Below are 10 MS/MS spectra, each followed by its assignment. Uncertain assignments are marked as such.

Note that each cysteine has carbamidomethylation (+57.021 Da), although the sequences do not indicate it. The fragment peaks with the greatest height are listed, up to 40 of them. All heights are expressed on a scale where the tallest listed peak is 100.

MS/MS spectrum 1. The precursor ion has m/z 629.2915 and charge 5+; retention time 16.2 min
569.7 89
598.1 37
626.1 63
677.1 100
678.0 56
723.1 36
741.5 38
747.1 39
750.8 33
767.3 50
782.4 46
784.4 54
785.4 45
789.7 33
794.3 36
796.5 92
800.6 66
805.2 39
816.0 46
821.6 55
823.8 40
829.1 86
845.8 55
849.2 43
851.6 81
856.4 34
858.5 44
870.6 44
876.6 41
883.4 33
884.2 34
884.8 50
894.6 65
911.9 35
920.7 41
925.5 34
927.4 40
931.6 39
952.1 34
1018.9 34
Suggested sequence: unassigned

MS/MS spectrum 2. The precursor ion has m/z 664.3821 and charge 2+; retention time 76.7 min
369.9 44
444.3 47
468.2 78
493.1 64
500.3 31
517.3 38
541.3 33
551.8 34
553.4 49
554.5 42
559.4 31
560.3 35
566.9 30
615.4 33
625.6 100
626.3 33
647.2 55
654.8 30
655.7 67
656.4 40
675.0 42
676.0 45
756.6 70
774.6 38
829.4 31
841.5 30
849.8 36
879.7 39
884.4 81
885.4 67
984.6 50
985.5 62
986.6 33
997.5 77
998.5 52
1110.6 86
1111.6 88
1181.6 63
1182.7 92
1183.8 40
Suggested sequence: SEGGLVDKGPLKK [25%] or PTIQIKQESGVK [5%]
Peaks accounted for, assuming the first: y11 at 1111.6, y8 at 884.4, y9 at 997.5, precursor-H2O++ at 655.7, b12 at 1181.6, y9 isotope at 998.5

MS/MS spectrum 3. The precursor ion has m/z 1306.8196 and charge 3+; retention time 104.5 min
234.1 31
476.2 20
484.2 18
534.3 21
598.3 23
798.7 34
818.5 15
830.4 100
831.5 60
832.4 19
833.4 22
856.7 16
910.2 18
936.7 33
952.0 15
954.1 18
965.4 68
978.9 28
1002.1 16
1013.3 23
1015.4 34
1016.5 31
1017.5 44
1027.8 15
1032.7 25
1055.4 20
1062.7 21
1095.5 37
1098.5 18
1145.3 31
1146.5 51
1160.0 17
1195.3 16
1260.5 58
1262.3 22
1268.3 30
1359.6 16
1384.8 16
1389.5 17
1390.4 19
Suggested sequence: EYEEEDDDDDEYDSEM(+15.99)EDFIEDEGEPQEEISK [90%]
Peaks accounted for: y7 at 830.4, y7 isotope at 831.5, y11 at 1260.5, y10 at 1145.3, y2 at 234.1, y21++ at 1268.3, b16++ at 1013.3, y4 at 476.2, y23++ at 1390.4, b7 at 910.2, y12 at 1389.5

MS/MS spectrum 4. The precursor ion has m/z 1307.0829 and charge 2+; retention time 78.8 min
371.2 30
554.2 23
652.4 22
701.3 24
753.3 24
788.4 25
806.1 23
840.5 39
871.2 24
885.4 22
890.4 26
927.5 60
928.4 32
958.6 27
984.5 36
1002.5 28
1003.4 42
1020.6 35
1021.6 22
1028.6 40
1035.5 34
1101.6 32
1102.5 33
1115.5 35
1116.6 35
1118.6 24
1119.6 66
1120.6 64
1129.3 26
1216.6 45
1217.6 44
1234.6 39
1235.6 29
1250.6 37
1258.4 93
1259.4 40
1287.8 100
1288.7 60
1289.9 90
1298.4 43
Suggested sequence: VTGTEGSSSTLVDYTSTSSTGGS(+79.97)PVR [95%]
Peaks accounted for: precursor-H3PO4++ at 1258.4, b12 at 1119.6, y9 at 927.5, y12 at 1216.6, precursor-H2O++ at 1298.4, y10 at 1028.6, y8 at 840.5, b13 at 1234.6, b11 at 1020.6, y11 at 1115.5, y9 isotope at 928.4, b12-H2O at 1101.6, y3 at 371.2, b13 isotope at 1235.6, b11-H2O at 1002.5, b9-H2O at 788.4, b8-H2O at 701.3, y7 at 753.3, y12-H3PO4 at 1118.6, y6-H3PO4 at 554.2, b11 isotope at 1021.6, y6 at 652.4

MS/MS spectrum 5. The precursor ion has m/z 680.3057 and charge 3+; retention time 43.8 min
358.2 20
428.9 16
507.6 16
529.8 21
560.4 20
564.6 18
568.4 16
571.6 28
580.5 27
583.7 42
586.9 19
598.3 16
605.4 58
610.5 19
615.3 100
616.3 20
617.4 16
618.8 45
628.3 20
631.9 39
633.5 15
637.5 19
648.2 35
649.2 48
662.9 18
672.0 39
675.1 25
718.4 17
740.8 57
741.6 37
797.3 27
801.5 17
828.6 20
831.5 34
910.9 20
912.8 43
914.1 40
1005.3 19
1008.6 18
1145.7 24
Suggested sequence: none found

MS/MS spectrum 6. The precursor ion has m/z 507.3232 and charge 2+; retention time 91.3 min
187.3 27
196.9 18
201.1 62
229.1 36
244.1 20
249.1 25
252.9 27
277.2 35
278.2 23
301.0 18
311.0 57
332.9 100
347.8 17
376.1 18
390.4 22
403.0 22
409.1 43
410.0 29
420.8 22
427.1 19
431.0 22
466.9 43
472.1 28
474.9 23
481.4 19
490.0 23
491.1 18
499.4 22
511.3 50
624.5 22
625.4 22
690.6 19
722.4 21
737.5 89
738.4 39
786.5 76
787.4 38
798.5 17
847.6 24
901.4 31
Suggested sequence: LYIIPGIPK [70%]
Peaks accounted for: y7 at 737.5, y5 at 511.3, y7 isotope at 738.4, b2 at 277.2, a2 at 249.1, b3 at 390.4, y6 at 624.5, y2 at 244.1

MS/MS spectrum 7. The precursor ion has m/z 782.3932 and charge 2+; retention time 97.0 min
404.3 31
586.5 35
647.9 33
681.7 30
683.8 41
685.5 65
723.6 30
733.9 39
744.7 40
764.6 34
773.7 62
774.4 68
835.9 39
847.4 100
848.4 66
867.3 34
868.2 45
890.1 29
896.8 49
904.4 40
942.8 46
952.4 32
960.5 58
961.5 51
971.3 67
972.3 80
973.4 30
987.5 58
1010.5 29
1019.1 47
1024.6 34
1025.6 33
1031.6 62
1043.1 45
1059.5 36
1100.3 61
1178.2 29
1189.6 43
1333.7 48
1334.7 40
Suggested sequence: no reliable match

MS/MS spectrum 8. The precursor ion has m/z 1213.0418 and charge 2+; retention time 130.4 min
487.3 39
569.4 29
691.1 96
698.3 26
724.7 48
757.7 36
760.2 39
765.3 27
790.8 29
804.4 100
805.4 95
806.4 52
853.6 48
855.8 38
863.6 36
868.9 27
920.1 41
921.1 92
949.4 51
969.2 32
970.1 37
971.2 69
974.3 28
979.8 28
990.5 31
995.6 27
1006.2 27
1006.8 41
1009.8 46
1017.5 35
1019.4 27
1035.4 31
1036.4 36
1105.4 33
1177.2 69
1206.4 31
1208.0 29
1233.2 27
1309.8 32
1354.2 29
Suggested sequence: LSPDFMIGEEDDDLM(+15.99)DVALIGN [35%]
Peaks accounted for: b7 at 804.4, b6 at 691.1, y5 at 487.3, b9 at 990.5, y6-NH3 at 569.4

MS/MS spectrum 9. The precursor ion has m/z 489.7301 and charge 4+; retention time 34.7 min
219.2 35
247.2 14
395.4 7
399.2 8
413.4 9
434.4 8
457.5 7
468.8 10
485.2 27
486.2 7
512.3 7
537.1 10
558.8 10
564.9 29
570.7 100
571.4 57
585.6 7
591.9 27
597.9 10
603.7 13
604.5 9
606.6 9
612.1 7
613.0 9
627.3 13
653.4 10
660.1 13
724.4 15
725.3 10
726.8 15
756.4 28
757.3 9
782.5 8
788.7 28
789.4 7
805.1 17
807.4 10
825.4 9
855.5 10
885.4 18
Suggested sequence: no reliable match

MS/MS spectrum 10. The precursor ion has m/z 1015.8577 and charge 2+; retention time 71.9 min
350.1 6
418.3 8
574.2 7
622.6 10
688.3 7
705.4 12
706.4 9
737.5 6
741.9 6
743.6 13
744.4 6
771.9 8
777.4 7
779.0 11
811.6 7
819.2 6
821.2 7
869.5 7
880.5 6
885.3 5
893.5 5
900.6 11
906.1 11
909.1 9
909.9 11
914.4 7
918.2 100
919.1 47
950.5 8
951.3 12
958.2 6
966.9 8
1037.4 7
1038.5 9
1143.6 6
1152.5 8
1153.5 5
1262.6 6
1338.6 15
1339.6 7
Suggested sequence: no peptide assigned

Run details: The sample was taken from Homo sapiens. The sample: strain: HEK293 Flp-In T-REx; material: centrosome-nucleus complexes; extract: streptavidin pull-down (BioID). Digested with trypsin. Spectra from Orbitrap Fusion, fragmentation method CID. MS2 resolution: low (0.5 m/z tolerance).